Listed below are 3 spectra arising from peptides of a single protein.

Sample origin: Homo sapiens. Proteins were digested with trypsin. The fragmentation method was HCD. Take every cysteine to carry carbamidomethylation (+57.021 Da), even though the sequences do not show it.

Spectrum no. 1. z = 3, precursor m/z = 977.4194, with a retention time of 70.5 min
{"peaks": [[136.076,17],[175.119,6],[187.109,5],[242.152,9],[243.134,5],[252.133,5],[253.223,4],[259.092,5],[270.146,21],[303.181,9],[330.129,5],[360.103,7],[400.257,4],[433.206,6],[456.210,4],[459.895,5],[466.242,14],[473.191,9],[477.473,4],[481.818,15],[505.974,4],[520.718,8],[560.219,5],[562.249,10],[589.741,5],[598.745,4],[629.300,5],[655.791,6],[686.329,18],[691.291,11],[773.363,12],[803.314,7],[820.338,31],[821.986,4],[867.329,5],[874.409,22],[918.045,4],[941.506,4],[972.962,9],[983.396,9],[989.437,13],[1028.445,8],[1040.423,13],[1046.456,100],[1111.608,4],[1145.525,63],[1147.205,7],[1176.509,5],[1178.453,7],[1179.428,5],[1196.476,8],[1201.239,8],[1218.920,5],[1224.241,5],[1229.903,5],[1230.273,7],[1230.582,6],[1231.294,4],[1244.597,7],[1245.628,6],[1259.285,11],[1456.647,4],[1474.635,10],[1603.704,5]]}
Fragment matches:
  175.119 y1 +R
  303.181 y2 +Q
  466.242 y3 +Y
  629.300 y4 +Y
  686.329 y5 +G
  773.363 y6 +S
  874.409 y7 +T
  989.437 y8 +D
  1046.456 y9 +G
  1145.525 y10 +V
  1244.597 y11 +V
  1474.635 y13 +DD
  1603.704 y14 +E
  270.146 b2 +(ac)-QV
  433.206 b3 +Y
  562.249 b4 +E
  691.291 b5 +E
  820.338 b6 +E
  983.396 b7 +Y
  1040.423 b8 +G
  1028.445 y9-H2O
  1456.647 y13-H2O
  1176.509 y21-NH3 2+
  252.133 b2-H2O
  803.314 b6-NH3
  1196.476 b10-H2O
  242.152 a2
  243.134 internal-LE
  259.092 internal-EE
  330.129 internal-DDV
  360.103 internal-EDD
  473.191 internal-LEDD
  136.076 immonium Y
Sequence: (ac)-QVYEEEYGSSLEDDVVGDTSGYYQR (high)

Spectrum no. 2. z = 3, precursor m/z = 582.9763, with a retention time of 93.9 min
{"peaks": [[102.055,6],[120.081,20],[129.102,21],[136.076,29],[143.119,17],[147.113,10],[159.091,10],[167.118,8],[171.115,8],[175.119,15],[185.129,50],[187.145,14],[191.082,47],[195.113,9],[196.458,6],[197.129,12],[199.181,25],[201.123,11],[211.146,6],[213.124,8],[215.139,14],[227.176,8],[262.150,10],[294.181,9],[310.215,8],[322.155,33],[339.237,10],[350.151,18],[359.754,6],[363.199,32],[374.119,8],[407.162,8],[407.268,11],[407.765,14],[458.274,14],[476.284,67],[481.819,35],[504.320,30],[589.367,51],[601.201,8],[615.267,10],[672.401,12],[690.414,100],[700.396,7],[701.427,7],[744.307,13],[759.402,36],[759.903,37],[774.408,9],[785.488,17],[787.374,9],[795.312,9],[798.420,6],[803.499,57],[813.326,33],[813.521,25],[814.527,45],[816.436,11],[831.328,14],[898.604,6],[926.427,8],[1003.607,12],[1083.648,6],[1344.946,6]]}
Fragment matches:
  175.119 y1 +R
  262.150 y2 +S
  363.199 y3 +T
  476.284 y4 +L
  589.367 y5 +L
  690.414 y6 +T
  803.499 y7 +L
  1003.607 y9 +SI
  213.124 b2 +(ac)-GL
  615.267 b6
  744.307 b7 +E
  831.328 b8 +S
  458.274 y4-H2O
  672.401 y6-H2O
  785.488 y7-H2O
  195.113 b2-H2O
  813.326 b8-H2O
  185.129 a2
  143.119 internal-LG-CO
  171.115 internal-LG
  187.145 internal-LT-CO
  197.129 internal-LT-H2O
  199.181 internal-IL-CO
  201.123 internal-SI
  215.139 internal-LT
  227.176 internal-IL
  374.119 internal-DEE
  102.055 immonium E
Sequence: (ac)-GLGTDEESILTLLTSR (high)

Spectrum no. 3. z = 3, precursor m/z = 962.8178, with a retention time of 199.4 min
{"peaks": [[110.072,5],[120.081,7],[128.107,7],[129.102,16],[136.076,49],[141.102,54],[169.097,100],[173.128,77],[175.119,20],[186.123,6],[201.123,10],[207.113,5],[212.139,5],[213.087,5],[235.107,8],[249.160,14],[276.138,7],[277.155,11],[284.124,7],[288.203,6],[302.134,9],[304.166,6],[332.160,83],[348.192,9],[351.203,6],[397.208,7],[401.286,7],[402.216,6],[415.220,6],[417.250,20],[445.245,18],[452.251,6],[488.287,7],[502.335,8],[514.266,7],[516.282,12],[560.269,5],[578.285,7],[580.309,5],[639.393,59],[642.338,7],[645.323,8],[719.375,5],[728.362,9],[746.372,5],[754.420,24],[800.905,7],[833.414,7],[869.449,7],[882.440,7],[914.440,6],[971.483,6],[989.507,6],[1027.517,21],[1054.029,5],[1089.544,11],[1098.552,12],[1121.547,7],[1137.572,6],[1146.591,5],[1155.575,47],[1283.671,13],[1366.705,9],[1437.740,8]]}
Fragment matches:
  175.119 y1 +R
  288.203 y2 +I
  401.286 y3 +L
  502.335 y4 +T
  639.393 y5 +H
  754.420 y6 +D
  869.449 y7 +D
  1027.517 y9 +GT
  514.266 y9 2+
  1098.552 y10 +A
  1155.575 y11 +G
  1283.671 y12 +K
  642.338 y12 2+
  914.440 y16 2+
  1121.547 y20 2+
  201.123 b2 +SI
  1137.572 y11-H2O
  1366.705 y13-CH4SO
  1437.740 y14-CH4SO
  882.440 y16-CH4SO 2+
  1089.544 y20-CH4SO 2+
  351.203 b4-H2O
  173.128 a2
  141.102 internal-PA-CO
  169.097 internal-PA
  186.123 internal-KG
  207.113 internal-AY-CO
  235.107 internal-AY
  249.160 internal-YL-CO
  276.138 internal-M(ox)K
  277.155 internal-YL
  284.124 internal-AET-H2O
  302.134 internal-AET
  332.160 internal-PAY
  348.192 internal-AYL
  415.220 internal-LAET
  445.245 internal-IPAY
  516.282 internal-PAYLA
  645.323 internal-PAYLAE
  110.072 immonium H
  136.076 immonium Y
Sequence: SIPAYLAETLYYAM(ox)KGAGTDDHTLIR (high)

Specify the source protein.
Annexin A5 (ANXA5, P08758).

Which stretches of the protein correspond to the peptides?
GLGTDEESILTLLTSR (30-45), QVYEEEYGSSLEDDVVGDTSGYYQR (127-151), SIPAYLAETLYYAMKGAGTDDHTLIR (246-271).

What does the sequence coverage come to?
21% coverage, from 67 of 320 residues.